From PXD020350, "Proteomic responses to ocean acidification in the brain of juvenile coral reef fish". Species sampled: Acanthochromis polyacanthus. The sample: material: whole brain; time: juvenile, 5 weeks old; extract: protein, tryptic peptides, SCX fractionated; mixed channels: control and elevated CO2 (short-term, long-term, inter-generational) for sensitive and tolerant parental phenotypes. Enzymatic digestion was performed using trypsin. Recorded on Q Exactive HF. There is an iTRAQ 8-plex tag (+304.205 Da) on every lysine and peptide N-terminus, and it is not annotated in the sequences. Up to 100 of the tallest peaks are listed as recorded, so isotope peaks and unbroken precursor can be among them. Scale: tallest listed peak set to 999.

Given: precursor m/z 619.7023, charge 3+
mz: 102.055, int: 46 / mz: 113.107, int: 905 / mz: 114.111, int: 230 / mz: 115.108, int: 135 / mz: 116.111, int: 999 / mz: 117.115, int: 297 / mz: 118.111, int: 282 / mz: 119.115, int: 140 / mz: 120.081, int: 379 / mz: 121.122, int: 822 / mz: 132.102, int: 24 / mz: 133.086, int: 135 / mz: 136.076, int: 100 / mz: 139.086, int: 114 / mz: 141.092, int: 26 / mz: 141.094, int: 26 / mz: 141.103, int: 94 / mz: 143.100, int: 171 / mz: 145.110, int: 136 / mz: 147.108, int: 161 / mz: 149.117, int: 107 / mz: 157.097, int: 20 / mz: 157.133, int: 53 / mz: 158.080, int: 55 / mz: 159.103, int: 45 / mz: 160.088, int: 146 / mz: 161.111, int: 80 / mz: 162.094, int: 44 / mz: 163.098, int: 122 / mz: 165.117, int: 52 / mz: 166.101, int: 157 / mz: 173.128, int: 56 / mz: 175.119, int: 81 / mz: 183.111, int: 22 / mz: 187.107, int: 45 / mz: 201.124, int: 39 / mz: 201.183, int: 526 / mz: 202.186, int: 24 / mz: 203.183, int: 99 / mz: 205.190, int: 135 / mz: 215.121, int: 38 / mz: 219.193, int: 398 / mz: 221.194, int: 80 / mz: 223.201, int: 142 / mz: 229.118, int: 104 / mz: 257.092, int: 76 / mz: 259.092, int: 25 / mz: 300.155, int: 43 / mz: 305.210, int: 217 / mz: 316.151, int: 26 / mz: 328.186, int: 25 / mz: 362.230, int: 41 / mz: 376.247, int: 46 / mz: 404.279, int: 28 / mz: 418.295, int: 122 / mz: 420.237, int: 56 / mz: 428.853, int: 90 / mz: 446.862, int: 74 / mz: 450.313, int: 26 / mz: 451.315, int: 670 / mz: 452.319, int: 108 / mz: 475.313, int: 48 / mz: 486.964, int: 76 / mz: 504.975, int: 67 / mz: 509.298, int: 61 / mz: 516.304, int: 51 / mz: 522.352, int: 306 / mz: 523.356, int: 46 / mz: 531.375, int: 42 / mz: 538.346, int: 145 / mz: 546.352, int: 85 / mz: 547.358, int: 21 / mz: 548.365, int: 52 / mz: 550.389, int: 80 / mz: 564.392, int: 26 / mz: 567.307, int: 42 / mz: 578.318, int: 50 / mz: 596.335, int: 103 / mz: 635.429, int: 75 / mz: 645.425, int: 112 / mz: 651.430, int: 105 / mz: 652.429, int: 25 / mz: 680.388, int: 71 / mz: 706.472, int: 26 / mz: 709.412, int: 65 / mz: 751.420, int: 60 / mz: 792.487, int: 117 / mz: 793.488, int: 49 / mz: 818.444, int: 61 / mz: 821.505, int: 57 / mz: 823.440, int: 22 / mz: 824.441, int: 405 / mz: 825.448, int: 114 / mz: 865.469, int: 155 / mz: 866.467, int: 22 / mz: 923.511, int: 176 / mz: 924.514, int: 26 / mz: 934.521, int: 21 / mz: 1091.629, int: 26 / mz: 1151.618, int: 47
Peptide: GFSIDVLDALAK
Estimated confidence: almost certain
Next best: none
Mods: only the fixed ones
Monoisotopic mass: 1856.0869 Da
Error: -1.0 ppm
Explained intensity: 51%
Backbone bonds with an ion: 11 of 11
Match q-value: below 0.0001
Measured neutral mass: 1856.085 Da
Peak identities:
m/z 116.111: tag reporter
m/z 113.107: tag reporter
m/z 121.122: tag reporter
m/z 451.315: y1
m/z 824.441: b5
m/z 522.352: y2
m/z 117.115: tag reporter
m/z 118.111: tag reporter
m/z 114.111: tag reporter
m/z 305.210: intact tag
m/z 923.511: b6
m/z 119.115: tag reporter
m/z 115.108: tag reporter
m/z 825.448: b5 isotope
m/z 452.319: y1 isotope
m/z 596.335: b3
m/z 635.429: y3
m/z 709.412: b4
m/z 509.298: b2
m/z 821.505: y5
m/z 578.318: b3-H2O
m/z 1151.618: b8
m/z 523.356: y2 isotope
m/z 300.155: internal LDA
m/z 362.230: b1
m/z 924.514: b6 isotope
m/z 706.472: y4
m/z 328.186: internal IDV
Further peaks fit a co-eluting peptide: DFLAGGISAAISK (3+, m/z 620.04): y2 538.346, b2 567.307, y3 651.430, b3 680.388, b4 751.420, b6 865.469